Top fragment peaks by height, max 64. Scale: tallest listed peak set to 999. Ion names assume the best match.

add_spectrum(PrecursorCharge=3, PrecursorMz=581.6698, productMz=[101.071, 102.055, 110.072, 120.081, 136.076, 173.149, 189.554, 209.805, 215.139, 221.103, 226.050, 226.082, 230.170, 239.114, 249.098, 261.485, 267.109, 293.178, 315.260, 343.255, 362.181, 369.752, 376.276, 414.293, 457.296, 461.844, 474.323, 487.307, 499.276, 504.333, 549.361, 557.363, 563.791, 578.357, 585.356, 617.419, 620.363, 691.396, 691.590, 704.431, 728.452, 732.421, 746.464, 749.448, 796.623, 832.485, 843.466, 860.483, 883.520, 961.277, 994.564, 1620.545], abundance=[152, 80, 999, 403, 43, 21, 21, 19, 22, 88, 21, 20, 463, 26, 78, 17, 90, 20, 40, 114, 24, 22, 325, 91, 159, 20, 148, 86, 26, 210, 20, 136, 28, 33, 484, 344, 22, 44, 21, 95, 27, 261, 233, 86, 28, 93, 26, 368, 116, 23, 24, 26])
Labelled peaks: 376.276 y1; 504.333 y2; 617.419 y3; 746.464 y4; 883.520 y5; 343.255 b1; 457.296 b2; 585.356 b3; 732.421 b4; 860.483 b5; 499.276 b6++; 563.791 b7++; 487.307 y2-NH3; 728.452 y4-H2O; 315.260 a1; 557.363 a3; 704.431 a4; 832.485 a5; 239.114 internal HE-CO; 249.098 internal HE-H2O; 267.109 internal HE; 101.071 imm(Q); 102.055 imm(E); 110.072 imm(H); 120.081 imm(F); 230.170 whole tag
Interpretation: [+229.1629]-LNQFQHELQK[+229.1629]
Certainty: 99%
Close rivals: nothing close
Formula: C73[13C]8H129N19[15N]2O21 | Error: -0.3 ppm | Intensity explained: 85% | Bond coverage: 9 of 9 | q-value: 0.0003 | Order taken from the database: none

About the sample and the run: Source organism: Homo sapiens. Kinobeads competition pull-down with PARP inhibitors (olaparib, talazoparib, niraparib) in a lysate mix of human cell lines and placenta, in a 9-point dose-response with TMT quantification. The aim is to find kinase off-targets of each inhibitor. Sample details: material: lysate mix of HEK293, K-562, HepG2 cells and placenta; method: kinobeads pull-down, TMT labelled. Proteolysis was carried out with trypsin.